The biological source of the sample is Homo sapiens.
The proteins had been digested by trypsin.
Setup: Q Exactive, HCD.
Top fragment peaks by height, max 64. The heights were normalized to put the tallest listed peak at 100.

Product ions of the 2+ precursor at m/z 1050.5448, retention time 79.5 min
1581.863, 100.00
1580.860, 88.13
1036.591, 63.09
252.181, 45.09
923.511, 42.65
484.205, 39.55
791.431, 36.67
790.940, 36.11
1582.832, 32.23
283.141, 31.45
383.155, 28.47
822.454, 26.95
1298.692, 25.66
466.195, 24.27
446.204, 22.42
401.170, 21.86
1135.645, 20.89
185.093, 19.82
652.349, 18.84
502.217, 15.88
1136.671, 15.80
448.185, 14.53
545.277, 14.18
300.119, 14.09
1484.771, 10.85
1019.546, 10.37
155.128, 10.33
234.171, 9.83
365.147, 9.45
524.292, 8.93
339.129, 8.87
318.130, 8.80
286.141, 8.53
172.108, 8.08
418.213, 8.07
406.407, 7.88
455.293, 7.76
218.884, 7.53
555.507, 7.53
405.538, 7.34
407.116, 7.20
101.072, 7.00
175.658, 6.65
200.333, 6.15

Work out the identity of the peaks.
155.128 -> y1; 252.181 -> y2; 524.292 -> y5; 652.349 -> y6; 822.454 -> y8; 923.511 -> y9; 1036.591 -> y10; 1135.645 -> y11; 1580.860 -> y15; 790.940 -> y15²⁺; 318.130 -> b3; 234.171 -> y2-H2O; 1019.546 -> y10-NH3; 300.119 -> b3-H2O; 401.170 -> b4-H2O; 502.217 -> b5-H2O; 283.141 -> int PGQ; 446.204 -> int PGQY; 545.277 -> int PGQYV; 101.072 -> immonium Q; 1581.863 -> y15+i

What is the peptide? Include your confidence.
ESTTTPGQYVLTGLQSGQPK(+8)
Confidence: 0.99
Close rivals: none in contention

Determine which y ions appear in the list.
y1, y2, y5, y6, y8, y9, y10, y11 and y15.